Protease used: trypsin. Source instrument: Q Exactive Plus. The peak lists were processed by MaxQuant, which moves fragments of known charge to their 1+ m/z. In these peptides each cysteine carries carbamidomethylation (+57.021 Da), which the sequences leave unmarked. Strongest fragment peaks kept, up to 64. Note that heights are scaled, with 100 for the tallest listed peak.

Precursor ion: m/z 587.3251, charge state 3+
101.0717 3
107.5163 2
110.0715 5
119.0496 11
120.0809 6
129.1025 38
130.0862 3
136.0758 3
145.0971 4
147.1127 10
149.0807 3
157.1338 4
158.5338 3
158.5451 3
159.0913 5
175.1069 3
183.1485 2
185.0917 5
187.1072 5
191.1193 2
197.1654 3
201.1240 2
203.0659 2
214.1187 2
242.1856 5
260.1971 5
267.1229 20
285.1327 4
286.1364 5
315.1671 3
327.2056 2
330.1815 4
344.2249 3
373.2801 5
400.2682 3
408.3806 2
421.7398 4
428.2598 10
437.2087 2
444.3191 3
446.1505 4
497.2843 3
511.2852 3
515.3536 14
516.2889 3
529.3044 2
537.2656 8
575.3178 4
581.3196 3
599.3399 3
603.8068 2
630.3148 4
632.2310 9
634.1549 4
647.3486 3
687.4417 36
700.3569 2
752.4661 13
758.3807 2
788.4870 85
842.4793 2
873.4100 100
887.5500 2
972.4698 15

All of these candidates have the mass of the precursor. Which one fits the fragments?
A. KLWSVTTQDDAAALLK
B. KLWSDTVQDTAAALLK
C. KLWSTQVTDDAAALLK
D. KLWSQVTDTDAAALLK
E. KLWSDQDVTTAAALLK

KLWSDQDVTTAAALLK, listed as E.

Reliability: 99%
Assigned peaks:
imm. Q	101.0717
y1-H2O	129.1025
y1-NH3	130.0862
y1	147.1127
imm. W	159.0913
internal-VT	201.1240
internal-SD	203.0659
internal-AAA	214.1187
b2	242.1856
y2	260.1971
internal-TAAA	315.1671
y7++	344.2249
y3	373.2801
a3	400.2682
b3	428.2598
b7++	437.2087
y4	444.3191
internal-SDQD	446.1505
b4-H2O	497.2843
y5	515.3536
b9++	537.2656
p-H2O+++	581.3196
b5	630.3148
y7	687.4417
b6	758.3807
y8	788.4870
b7	873.4100
y9	887.5500
b8	972.4698